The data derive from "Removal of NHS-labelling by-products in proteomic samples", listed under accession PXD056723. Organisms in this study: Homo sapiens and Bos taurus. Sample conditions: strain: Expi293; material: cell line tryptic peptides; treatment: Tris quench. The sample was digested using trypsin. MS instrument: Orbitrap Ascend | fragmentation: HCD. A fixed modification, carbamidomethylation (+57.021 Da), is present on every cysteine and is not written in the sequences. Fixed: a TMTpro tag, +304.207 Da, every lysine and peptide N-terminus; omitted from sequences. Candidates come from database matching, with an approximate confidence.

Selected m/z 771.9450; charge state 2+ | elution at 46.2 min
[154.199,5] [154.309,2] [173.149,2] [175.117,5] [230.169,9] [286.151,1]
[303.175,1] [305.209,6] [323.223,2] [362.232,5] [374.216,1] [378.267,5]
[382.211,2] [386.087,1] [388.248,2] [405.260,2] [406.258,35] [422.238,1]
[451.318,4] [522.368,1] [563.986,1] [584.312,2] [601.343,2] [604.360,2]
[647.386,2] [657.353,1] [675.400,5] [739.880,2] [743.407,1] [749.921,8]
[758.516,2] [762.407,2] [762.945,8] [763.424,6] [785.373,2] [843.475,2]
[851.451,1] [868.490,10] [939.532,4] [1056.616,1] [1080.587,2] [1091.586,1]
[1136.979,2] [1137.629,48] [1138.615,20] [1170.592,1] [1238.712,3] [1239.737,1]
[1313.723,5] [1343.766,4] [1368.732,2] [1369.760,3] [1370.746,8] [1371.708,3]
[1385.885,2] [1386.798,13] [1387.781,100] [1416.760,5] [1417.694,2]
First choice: TPTAPAVNLAGAR [0.99]
Modified residues: only the fixed ones | Molecular formula: C61[13C]7H116N18[15N]2O20 | Precursor error: -6.2 ppm | Bonds covered: 9 of 12 | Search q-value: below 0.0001 | Order not shown by the fragments: P2-T3, P5-A6, G11-A12
Assignments: 175.12 -> y1, 303.18 -> y3, 374.22 -> y4, 601.34 -> y6, 868.49 -> y9, 939.53 -> y10, 1137.63 -> y12, 406.26 -> b1, 604.36 -> b3, 675.40 -> b4, 843.48 -> b6, 1056.62 -> b8, 286.15 -> y3-NH3, 584.31 -> y6-NH3, 851.45 -> y9-NH3, 378.27 -> a1, 762.95 -> precursor-H2O 2+, 763.42 -> precursor-NH3 2+